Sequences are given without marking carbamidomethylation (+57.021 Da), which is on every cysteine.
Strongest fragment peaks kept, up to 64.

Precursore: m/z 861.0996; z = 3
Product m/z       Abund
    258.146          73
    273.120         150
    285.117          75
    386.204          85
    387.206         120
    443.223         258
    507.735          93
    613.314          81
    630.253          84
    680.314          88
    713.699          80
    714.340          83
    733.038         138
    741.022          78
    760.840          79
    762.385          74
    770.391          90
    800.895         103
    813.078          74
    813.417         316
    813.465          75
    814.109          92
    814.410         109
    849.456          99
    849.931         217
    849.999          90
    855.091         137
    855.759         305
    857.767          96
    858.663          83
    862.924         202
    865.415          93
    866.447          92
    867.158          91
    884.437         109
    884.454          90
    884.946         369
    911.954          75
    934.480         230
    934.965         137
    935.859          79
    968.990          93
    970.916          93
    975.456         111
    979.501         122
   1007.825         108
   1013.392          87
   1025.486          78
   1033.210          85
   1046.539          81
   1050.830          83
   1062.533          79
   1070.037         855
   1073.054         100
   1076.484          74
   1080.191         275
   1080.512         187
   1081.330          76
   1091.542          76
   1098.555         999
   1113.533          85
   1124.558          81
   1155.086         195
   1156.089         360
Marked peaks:
258.15  SVA internal
273.12  b3
386.20  b4
443.22  b5
714.34  b8
770.39  y21³⁺
800.90  y13²⁺
813.08  y22³⁺
813.42  b9
855.09  parent-H2O³⁺
866.45  b10-H2O
884.45  b10
884.95  y15²⁺
934.48  y16²⁺
968.99  b19-H2O²⁺
1070.04  y19²⁺
1098.56  y20²⁺
1113.53  y9
1155.09  y21²⁺
Putative peptide: SGQLGPSSVAPSFRPEDELEHLTK
P(correct): 0.90
Theoretical neutral mass: 2580.2820 Da
Mass error: -1.9 ppm
Matched intensity: 46%
Cleavages seen: 9 of 23
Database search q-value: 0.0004
Species: Homo sapiens
Observed mass: 2580.277 Da
Residues the ladder does not order: S1-G2, P6-S8, S12-P15, E16-K24

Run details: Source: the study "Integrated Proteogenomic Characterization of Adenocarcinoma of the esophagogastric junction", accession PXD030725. The specimen is from Homo sapiens. Recorded for this sample: material: esophagogastric junction tissue. Protease: trypsin. MS used: autoflex.